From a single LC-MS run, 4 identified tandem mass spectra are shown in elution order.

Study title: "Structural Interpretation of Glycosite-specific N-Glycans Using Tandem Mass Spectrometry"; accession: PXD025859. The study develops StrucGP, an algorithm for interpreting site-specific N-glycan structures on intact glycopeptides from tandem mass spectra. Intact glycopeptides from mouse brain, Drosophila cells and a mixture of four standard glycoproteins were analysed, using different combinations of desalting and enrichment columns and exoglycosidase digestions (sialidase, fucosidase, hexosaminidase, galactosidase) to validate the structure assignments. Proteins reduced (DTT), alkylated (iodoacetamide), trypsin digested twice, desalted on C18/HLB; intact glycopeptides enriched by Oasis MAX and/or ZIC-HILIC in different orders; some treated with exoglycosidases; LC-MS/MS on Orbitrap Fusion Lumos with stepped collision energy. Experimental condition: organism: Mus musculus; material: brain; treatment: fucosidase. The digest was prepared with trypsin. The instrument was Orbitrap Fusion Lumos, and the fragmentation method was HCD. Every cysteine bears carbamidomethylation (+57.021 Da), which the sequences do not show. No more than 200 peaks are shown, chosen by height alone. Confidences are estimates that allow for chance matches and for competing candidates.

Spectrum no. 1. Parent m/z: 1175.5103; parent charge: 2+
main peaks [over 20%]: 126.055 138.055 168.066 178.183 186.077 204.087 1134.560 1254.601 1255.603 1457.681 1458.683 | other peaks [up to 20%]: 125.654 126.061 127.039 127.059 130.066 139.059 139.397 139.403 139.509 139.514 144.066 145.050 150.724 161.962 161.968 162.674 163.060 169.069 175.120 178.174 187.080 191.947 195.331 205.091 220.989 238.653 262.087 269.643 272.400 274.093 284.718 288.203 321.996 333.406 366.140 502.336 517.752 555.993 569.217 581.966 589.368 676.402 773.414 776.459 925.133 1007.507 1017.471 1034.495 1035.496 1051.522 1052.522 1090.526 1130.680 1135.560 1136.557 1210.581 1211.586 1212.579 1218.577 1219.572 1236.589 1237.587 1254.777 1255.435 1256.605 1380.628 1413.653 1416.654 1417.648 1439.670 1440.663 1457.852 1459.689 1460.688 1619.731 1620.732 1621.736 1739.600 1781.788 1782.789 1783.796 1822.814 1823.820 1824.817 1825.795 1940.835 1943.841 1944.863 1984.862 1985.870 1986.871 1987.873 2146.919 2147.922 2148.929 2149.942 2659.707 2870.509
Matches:
  TCNSSLTLR, glycosylated (about 1298 Da of glycan, composition uncertain) (confidence 90%)
Fragment annotation: 138.055 [HexNAc fragment oxonium], 139.059 [HexNAc fragment oxonium isotope], 144.066 [HexNAc fragment oxonium], 168.066 [HexNAc-2H2O oxonium], 169.069 [HexNAc-2H2O oxonium isotope], 175.120 [y1], 186.077 [HexNAc-H2O oxonium], 187.080 [HexNAc-H2O oxonium isotope], 204.087 [HexNAc oxonium], 205.091 [HexNAc oxonium isotope], 262.087 [b2], 288.203 [y2], 366.140 [HexHexNAc oxonium], 676.402 [y6], 773.414 [y7-17], 1051.522 [Y0], 1052.522 [Y0 isotope], 1254.601 [Y1], 1255.603 [Y1 isotope], 1256.605 [Y1 2nd isotope], 1457.681 [Y2], 1458.683 [Y2 isotope], 1459.689 [Y2 2nd isotope], 1460.688 [Y2 3rd isotope], 1619.731 [Y3], 1620.732 [Y3 isotope], 1621.736 [Y3 2nd isotope], 1781.788 [Y4], 1782.789 [Y4 isotope], 1783.796 [Y4 2nd isotope], 1943.841 [Y5]

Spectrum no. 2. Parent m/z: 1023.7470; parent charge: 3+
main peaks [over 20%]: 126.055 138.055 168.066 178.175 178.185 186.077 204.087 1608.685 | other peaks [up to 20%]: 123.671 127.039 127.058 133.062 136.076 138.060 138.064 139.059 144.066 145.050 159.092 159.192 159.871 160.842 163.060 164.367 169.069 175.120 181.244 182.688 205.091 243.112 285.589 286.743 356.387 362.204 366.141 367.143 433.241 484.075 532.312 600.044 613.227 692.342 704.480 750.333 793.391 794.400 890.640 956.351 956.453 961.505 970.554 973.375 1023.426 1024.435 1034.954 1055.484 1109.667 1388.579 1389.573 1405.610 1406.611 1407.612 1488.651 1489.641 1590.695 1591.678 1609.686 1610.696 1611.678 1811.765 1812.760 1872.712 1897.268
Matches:
  DYGN[Glycan:HexNAc5Hex4]YTCVATNK (confidence 90%)
Fragment annotation: 136.076 [immonium Y], 138.055 [HexNAc fragment oxonium], 139.059 [HexNAc fragment oxonium isotope], 144.066 [HexNAc fragment oxonium], 168.066 [HexNAc-2H2O oxonium], 169.069 [HexNAc-2H2O oxonium isotope], 186.077 [HexNAc-H2O oxonium], 204.087 [HexNAc oxonium], 205.091 [HexNAc oxonium isotope], 362.204 [y3], 366.141 [HexHexNAc oxonium], 367.143 [HexHexNAc oxonium isotope], 433.241 [y4], 532.312 [y5], 613.227 [b5], 692.342 [y6], 793.391 [y7], 794.400 [y7 isotope], 956.351 [b8-17], 956.453 [y8], 973.375 [b8], 1405.610 [Y0], 1406.611 [Y0 isotope], 1407.612 [Y0 2nd isotope], 1608.685 [Y1], 1609.686 [Y1 isotope], 1610.696 [Y1 2nd isotope], 1811.765 [Y2], 1812.760 [Y2 isotope]

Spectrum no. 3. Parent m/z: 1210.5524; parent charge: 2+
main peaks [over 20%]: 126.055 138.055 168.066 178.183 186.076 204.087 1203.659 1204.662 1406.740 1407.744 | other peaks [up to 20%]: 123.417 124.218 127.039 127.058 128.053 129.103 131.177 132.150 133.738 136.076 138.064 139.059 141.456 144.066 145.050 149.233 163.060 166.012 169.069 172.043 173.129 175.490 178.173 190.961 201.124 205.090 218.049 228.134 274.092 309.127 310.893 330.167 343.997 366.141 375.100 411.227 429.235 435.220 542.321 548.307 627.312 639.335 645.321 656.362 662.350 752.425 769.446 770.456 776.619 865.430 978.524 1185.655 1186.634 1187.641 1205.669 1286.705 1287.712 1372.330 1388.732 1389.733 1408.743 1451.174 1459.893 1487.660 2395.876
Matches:
  SLEVLN[Glycan:HexNAc2Hex5]LSSNK (confidence 90%)
Fragment annotation: 129.103 [y1-18], 138.055 [HexNAc fragment oxonium], 139.059 [HexNAc fragment oxonium isotope], 144.066 [HexNAc fragment oxonium], 168.066 [HexNAc-2H2O oxonium], 169.069 [HexNAc-2H2O oxonium isotope], 173.129 [a2], 186.076 [HexNAc-H2O oxonium], 201.124 [b2], 204.087 [HexNAc oxonium], 205.090 [HexNAc oxonium isotope], 228.134 [LN internal], 330.167 [b3], 366.141 [HexHexNAc oxonium], 411.227 [b4-18], 429.235 [b4], 435.220 [y4], 542.321 [b5], 548.307 [y5], 639.335 [b6-17], 645.321 [y6-17], 656.362 [b6], 662.350 [y6], 752.425 [b7-17], 769.446 [b7], 770.456 [b7 isotope], 1203.659 [Y0], 1204.662 [Y0 isotope], 1205.669 [Y0 2nd isotope], 1406.740 [Y1], 1407.744 [Y1 isotope], 1408.743 [Y1 2nd isotope]

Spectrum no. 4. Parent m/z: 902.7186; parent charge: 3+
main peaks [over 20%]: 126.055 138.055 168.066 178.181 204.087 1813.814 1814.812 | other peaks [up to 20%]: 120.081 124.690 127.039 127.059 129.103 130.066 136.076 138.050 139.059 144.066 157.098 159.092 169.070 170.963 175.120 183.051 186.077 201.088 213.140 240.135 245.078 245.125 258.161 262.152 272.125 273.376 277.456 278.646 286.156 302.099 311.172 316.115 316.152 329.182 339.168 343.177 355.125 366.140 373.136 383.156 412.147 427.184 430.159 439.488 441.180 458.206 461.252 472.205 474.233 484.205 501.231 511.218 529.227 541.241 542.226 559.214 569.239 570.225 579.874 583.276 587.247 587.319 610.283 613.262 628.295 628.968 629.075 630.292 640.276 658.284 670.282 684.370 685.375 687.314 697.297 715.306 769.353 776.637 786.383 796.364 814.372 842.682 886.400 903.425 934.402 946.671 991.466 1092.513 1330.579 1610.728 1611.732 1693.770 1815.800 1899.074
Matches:
  FEN[Glycan:HexNAc3Hex3]QTCFPLPDSR (confidence 90%)
Fragment annotation: 120.081 [immonium F], 138.055 [HexNAc fragment oxonium], 139.059 [HexNAc fragment oxonium isotope], 144.066 [HexNAc fragment oxonium], 168.066 [HexNAc-2H2O oxonium], 169.070 [HexNAc-2H2O oxonium isotope], 175.120 [y1], 186.077 [HexNAc-H2O oxonium], 204.087 [HexNAc oxonium], 245.125 [y2-17], 262.152 [y2], 366.140 [HexHexNAc oxonium], 474.233 [y4], 587.319 [y5], 684.370 [y6], 685.375 [y6 isotope], 991.466 [y8], 1092.513 [y9], 1610.728 [Y0], 1611.732 [Y0 isotope], 1813.814 [Y1], 1814.812 [Y1 isotope], 1815.800 [Y1 2nd isotope]